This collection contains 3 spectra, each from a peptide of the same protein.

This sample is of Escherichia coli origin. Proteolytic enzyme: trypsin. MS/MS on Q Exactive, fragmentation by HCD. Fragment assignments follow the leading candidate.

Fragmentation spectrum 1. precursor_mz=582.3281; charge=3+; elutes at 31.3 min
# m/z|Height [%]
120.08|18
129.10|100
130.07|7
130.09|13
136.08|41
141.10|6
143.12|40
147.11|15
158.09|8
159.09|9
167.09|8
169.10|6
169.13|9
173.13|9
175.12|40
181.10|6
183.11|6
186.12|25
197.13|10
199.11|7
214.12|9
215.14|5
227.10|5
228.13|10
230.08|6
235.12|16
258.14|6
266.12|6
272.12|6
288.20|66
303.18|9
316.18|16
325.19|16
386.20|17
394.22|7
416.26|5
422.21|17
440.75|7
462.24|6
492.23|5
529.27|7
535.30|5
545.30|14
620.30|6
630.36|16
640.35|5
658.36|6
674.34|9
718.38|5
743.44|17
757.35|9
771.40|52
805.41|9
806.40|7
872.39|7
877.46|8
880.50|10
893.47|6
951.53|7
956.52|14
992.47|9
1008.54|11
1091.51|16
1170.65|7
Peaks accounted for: 175.12 = y1 +R, 303.18 = y2 +Q, 416.26 = y3 +L, 545.30 = y4 +E, 674.34 = y5 +E, 771.40 = y6 +P, 386.20 = y6^2, 956.52 = y8 +GK, 535.30 = y9^2 +I, 1170.65 = y10 +T, 235.12 = b2 +HP, 462.24 = b4 +VQ, 158.09 = y1-NH3, 316.18 = b3-H2O, 658.36 = b6-H2O, 325.19 = internal PVQ
Top hit: HPVQITIGKPEELQR
Confidence: high
Alternatives: -

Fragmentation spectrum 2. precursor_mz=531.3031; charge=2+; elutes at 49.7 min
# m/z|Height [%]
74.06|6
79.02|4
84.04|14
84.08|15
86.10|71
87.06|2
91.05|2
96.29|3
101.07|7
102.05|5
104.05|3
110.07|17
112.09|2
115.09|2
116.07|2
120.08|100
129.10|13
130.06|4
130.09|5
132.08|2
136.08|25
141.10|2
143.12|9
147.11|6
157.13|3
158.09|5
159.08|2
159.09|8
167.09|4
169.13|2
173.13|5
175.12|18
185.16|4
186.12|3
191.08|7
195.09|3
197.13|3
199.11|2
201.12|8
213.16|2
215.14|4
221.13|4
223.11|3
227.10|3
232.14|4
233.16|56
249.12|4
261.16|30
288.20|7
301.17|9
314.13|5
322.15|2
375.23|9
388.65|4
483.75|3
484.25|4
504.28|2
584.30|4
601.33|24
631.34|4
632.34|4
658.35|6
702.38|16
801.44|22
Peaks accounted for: 175.12 = y1 +R, 288.20 = y2 +L, 375.23 = y3 +S, 504.28 = y4 +E, 601.33 = y5 +P, 301.17 = y5^2, 702.38 = y6 +T, 801.44 = y7 +V, 261.16 = b2 +FL, 158.09 = y1-NH3, 584.30 = y5-NH3, 233.16 = a2, 173.13 = internal VT-CO, 185.16 = internal LV-CO, 199.11 = internal TP, 201.12 = internal VT, 213.16 = internal LV, 227.10 = internal PE, 314.13 = internal PES, 74.06 = Imm-T, 84.04 = Imm-E-H2O, 86.10 = Imm-L/I, 102.05 = Imm-E, 112.09 = Imm-R-NH3, 120.08 = Imm-F
Top hit: FLVTPESLR
Confidence: high
Alternatives: -

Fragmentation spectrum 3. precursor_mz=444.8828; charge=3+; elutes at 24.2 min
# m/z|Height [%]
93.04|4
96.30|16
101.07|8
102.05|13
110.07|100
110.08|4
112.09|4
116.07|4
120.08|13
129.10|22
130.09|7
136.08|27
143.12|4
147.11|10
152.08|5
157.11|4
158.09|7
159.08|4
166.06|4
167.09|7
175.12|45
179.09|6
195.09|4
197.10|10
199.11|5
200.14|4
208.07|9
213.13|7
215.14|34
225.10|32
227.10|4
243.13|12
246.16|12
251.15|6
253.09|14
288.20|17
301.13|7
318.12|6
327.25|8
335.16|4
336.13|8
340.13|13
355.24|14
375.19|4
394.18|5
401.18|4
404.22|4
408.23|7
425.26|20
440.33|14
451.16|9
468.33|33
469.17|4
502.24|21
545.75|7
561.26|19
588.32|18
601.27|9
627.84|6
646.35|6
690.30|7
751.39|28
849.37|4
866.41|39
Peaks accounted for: 175.12 = y1 +R, 288.20 = y2 +L, 425.26 = y3 +H, 213.13 = y3^2, 588.32 = y4 +Y, 751.39 = y5 +Y, 866.41 = y6 +D, 502.24 = y7^2 +H, 335.16 = y7^3, 545.75 = y8^2 +S, 243.13 = b2 +LE, 157.11 = y1-H2O, 158.09 = y1-NH3, 408.23 = y3-NH3, 601.27 = y9-H2O^2, 215.14 = a2, 197.10 = internal SH-CO, 225.10 = internal SH, 251.15 = internal HL, 253.09 = internal HD, 301.13 = internal YH, 340.13 = internal SHD, 469.17 = internal ESHD, 102.05 = Imm-E, 110.07 = Imm-H, 112.09 = Imm-R-NH3, 136.08 = Imm-Y
Top hit: LESHDYYHLR
Confidence: high
Alternatives: -

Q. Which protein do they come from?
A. Uncharacterized protein YbaE (ybaE, P46890).

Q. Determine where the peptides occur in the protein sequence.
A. FLVTPESLR (69-77), LESHDYYHLR (281-290), HPVQITIGKPEELQR (316-330).

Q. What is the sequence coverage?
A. They cover 6% of the protein, 34 of its 566 residues.